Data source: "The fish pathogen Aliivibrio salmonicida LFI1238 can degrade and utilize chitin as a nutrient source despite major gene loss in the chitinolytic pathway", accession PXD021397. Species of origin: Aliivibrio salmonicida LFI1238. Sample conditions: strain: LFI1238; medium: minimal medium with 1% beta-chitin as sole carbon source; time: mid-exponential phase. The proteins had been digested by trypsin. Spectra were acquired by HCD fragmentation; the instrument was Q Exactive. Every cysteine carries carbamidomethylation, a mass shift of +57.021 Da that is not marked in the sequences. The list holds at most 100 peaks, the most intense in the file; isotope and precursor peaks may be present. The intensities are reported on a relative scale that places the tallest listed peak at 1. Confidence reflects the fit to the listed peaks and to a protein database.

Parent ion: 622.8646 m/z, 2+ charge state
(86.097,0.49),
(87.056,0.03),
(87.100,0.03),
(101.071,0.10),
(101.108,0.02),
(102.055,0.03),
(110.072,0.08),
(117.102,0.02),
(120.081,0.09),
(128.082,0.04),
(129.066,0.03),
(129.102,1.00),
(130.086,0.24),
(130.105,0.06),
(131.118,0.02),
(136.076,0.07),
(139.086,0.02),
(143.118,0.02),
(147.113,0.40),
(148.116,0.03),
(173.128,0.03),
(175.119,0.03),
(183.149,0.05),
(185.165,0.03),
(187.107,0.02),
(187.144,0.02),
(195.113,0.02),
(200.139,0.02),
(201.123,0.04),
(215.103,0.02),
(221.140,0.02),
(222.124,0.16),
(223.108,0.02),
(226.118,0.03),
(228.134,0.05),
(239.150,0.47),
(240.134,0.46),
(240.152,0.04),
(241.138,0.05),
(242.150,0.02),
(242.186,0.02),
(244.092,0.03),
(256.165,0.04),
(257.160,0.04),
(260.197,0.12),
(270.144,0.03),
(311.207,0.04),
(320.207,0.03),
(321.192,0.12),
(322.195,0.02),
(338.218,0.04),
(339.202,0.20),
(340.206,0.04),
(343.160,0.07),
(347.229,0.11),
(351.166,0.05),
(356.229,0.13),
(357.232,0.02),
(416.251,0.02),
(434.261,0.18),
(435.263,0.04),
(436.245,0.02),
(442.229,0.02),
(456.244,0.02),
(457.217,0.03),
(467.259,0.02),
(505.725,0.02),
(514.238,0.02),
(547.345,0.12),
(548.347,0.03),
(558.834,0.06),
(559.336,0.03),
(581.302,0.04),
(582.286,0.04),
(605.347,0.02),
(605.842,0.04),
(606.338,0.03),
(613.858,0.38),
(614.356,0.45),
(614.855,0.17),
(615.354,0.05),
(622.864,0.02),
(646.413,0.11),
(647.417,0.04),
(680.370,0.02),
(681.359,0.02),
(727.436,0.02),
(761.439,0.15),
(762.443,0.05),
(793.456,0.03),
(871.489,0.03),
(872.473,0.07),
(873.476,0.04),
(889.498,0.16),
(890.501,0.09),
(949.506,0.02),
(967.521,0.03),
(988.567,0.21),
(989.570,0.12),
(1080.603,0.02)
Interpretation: QKVQDVLSSLK - 0.99
Modifications: none; Chemical formula: C54H97N15O18; Monoisotopic mass: 1243.7136 Da; Error: +0.8 ppm; Intensity explained: 84%; Cleavages seen: 10 of 10; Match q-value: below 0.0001; Source protein: Phage shock protein A (pspA, B6ERA4); Location: 95-105; Taxon: Aliivibrio salmonicida
Fragment assignments:
m/z 147.11: y1
m/z 260.20: y2
m/z 347.23: y3
m/z 434.26: y4
m/z 547.35: y5
m/z 646.41: y6
m/z 761.44: y7
m/z 889.50: y8
m/z 988.57: y9
m/z 558.83: y10^2
m/z 257.16: b2
m/z 356.23: b3
m/z 129.10: y1-H2O
m/z 130.09: y1-NH3
m/z 242.19: y2-H2O
m/z 416.25: y4-H2O
m/z 871.49: y8-H2O
m/z 872.47: y8-NH3
m/z 436.25: y8-H2O^2
m/z 239.15: b2-H2O
m/z 240.13: b2-NH3
m/z 338.22: b3-H2O
m/z 339.20: b3-NH3
m/z 467.26: b4-NH3
m/z 581.30: b5-H2O
m/z 582.29: b5-NH3
m/z 680.37: b6-H2O
m/z 681.36: b6-NH3
m/z 793.46: b7-H2O
m/z 967.52: b9-H2O
m/z 1080.60: b10-H2O
m/z 101.07: a1
m/z 613.86: prec-H2O^2
m/z 614.36: prec-NH3^2
m/z 622.86: prec^2
m/z 173.13: LS-CO internal
m/z 187.11: DV-CO internal
m/z 200.14: VQ-CO internal
m/z 201.12: LS internal
m/z 215.10: DV internal
m/z 228.13: VQ internal
m/z 244.09: QD internal
m/z 343.16: VQD internal
m/z 442.23: VQDV internal
m/z 456.24: QDVL internal
m/z 86.10: L/I immonium
m/z 101.11: K immonium
m/z 87.10: L/I immonium iso1
m/z 130.11: y1-H2O iso1
m/z 148.12: y1 iso1
m/z 240.15: b2-H2O iso1
m/z 241.14: b2-NH3 iso1
m/z 340.21: b3-NH3 iso1
m/z 357.23: b3 iso1
m/z 435.26: y4 iso1
m/z 548.35: y5 iso1
m/z 559.34: y10^2 iso1
m/z 614.86: prec-NH3^2 iso1
m/z 615.35: prec-NH3^2 iso2
m/z 647.42: y6 iso1
m/z 762.44: y7 iso1
m/z 873.48: y8-NH3 iso1
m/z 890.50: y8 iso1
m/z 989.57: y9 iso1